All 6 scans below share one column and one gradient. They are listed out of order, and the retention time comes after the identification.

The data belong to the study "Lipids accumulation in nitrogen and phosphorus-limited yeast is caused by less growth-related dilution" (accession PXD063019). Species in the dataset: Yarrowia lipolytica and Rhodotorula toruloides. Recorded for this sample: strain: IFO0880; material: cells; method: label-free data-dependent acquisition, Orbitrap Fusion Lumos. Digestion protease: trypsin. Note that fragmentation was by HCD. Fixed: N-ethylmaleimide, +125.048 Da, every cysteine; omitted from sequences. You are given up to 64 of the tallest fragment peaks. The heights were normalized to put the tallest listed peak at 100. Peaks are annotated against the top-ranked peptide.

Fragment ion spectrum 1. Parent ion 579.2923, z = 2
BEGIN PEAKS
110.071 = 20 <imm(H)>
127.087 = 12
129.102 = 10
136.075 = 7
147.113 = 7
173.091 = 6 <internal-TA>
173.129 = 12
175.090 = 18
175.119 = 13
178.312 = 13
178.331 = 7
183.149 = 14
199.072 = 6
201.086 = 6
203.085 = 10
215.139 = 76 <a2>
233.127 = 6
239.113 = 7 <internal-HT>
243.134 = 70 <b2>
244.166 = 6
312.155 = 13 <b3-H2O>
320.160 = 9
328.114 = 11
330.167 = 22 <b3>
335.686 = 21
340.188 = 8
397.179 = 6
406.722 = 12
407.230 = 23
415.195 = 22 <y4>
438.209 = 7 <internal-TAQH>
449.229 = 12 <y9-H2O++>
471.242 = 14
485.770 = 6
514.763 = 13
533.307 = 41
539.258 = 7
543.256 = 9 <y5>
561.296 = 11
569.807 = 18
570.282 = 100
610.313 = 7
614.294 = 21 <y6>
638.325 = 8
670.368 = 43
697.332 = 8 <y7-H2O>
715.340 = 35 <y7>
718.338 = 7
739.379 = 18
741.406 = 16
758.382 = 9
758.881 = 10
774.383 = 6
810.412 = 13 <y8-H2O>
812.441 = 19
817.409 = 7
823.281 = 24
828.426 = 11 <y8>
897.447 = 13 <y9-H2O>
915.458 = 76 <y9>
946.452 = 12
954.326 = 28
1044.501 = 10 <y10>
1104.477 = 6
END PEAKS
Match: LESLTAQHTAS, almost certain, 99%
Retention time: 28.3 min

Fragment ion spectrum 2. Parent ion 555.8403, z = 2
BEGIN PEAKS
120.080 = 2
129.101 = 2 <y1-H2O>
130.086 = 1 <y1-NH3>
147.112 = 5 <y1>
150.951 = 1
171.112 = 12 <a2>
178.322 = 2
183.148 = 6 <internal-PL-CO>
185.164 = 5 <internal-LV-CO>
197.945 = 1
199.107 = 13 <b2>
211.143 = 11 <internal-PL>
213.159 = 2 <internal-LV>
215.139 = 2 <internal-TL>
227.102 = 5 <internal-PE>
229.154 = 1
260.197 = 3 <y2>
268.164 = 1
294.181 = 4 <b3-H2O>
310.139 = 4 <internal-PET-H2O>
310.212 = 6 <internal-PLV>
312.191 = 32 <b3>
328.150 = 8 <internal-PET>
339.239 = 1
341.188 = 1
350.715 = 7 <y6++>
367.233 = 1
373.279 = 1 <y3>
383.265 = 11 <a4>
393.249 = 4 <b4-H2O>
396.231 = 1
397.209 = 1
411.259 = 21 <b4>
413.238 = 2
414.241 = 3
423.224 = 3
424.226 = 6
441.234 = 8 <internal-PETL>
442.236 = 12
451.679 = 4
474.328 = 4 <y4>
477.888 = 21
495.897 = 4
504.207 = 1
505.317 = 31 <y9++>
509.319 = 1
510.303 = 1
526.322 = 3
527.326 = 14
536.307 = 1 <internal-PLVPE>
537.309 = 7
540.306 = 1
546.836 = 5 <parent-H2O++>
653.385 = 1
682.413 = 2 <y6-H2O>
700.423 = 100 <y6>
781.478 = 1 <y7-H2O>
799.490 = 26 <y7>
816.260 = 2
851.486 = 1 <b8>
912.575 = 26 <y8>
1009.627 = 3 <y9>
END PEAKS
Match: TPLVPETLLK, almost certain, 99%
Retention time: 81.8 min

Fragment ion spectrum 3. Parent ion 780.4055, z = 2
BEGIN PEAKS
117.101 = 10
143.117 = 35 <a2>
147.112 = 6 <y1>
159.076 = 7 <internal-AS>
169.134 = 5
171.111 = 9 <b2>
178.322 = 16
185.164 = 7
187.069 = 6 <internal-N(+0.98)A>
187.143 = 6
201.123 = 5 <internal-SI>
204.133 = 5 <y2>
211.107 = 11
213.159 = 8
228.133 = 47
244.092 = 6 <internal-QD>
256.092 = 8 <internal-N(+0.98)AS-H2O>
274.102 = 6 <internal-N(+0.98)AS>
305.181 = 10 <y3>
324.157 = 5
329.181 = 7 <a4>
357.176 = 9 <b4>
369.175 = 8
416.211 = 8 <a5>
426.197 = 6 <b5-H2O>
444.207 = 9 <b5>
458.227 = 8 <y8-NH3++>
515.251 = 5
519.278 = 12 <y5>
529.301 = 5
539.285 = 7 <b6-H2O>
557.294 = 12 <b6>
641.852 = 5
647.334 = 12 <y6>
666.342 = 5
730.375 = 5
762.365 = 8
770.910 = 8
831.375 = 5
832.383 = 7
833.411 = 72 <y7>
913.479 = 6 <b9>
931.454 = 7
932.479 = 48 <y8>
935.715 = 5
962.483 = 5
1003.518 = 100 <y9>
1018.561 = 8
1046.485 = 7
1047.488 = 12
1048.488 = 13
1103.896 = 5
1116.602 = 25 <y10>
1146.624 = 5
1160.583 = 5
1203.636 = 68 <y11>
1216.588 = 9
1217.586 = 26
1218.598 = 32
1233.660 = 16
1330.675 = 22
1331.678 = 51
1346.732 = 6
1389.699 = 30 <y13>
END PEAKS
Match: GIN(+0.98)ASIAVWQDVTGK, almost certain, 98%
Retention time: 76.9 min

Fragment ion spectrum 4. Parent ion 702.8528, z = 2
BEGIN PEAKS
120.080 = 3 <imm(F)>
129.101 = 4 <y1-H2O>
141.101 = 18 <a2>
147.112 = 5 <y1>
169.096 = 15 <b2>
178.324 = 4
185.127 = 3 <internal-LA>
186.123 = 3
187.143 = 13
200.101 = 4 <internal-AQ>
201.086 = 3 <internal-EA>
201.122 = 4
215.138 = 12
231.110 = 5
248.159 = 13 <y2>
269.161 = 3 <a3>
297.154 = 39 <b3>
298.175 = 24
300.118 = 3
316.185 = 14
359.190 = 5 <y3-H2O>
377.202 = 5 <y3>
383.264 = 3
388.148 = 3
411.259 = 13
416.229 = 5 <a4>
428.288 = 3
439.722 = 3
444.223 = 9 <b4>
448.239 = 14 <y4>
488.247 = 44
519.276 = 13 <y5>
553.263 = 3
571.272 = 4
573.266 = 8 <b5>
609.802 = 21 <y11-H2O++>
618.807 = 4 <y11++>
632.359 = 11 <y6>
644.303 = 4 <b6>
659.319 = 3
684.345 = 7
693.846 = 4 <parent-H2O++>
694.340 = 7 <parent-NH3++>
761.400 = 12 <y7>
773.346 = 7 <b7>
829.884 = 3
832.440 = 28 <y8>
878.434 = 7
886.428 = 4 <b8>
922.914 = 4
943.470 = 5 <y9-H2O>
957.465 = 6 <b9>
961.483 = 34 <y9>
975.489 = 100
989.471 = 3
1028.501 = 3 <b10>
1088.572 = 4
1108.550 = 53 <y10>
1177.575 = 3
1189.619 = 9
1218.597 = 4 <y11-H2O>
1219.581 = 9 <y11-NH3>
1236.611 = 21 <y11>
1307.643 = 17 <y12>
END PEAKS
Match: PAQFEAELAAETK, almost certain, 99%
Retention time: 67.0 min

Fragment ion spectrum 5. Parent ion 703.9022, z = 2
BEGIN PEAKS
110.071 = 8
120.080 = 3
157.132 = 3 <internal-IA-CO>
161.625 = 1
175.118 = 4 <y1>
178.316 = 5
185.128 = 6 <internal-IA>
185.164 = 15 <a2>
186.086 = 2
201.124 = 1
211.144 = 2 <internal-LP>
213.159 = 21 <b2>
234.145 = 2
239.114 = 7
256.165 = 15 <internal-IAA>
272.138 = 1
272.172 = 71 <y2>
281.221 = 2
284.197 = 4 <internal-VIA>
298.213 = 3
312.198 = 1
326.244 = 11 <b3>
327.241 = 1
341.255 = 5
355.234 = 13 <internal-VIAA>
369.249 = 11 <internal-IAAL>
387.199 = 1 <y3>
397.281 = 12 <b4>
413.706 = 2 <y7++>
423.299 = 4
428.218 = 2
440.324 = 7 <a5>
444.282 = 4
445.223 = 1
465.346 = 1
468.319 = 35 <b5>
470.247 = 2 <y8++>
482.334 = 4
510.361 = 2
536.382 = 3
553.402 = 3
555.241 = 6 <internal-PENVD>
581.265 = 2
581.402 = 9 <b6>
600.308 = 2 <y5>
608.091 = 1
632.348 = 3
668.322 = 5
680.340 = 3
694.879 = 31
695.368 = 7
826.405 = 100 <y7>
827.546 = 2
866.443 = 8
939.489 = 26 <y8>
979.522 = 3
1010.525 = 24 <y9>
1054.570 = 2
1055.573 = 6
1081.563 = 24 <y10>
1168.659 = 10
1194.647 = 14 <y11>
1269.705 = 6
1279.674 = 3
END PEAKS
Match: LVIAALPENVDPR, almost certain, 99%
Retention time: 68.2 min

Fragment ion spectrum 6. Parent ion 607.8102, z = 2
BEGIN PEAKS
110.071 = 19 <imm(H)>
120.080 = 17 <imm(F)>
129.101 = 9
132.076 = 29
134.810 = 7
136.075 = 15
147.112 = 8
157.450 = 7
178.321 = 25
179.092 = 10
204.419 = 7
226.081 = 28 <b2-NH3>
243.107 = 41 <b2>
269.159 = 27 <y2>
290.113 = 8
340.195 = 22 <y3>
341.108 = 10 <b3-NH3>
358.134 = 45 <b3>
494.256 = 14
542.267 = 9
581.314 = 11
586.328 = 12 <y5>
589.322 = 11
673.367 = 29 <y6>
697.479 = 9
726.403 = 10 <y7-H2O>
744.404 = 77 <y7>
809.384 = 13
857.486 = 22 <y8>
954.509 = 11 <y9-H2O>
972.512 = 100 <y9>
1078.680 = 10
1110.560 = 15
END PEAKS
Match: NQDIASFVAHL, almost certain, 99%
Retention time: 81.3 min